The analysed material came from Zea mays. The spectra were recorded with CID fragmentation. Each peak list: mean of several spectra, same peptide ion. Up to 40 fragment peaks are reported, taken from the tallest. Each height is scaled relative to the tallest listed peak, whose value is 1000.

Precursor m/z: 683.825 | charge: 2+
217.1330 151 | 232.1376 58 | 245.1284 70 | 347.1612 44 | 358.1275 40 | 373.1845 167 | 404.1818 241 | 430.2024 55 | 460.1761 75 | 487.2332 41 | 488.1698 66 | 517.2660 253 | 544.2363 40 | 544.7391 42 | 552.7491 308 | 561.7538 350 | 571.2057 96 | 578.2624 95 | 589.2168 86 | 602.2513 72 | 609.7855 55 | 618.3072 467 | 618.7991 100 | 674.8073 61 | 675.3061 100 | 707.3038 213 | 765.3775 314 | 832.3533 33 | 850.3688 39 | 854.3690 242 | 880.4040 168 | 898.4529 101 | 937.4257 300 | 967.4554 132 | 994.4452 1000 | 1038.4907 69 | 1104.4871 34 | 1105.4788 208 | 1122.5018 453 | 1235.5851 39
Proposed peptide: MLQGGDFTLGDGR
Match confidence: 99%
Next best: none in contention
PTMs: none
Elemental formula: C57H91N17O20S
Calculated monoisotopic mass: 1365.6347 Da
Cleavages seen: 11 of 12
Order taken from the database: G12-R13
Assignments: 217.1330 (a2), 232.1376 (y2), 245.1284 (b2), 347.1612 (y3), 358.1275 (int(QGGD)), 373.1845 (b3), 404.1818 (y4), 430.2024 (b4), 517.2660 (y5), 552.7491 (y11-H2O 2+), 561.7538 (y11 2+), 602.2513 (b6), 609.7855 (y12-NH3 2+), 618.3072 (y6), 674.8073 (parent-H2O 2+), 675.3061 (parent-NH3 2+), 765.3775 (y7), 832.3533 (b8-H2O), 850.3688 (b8), 880.4040 (y8), 937.4257 (y9), 994.4452 (y10), 1104.4871 (y11-H2O), 1105.4788 (y11-NH3), 1122.5018 (y11), 1235.5851 (y12)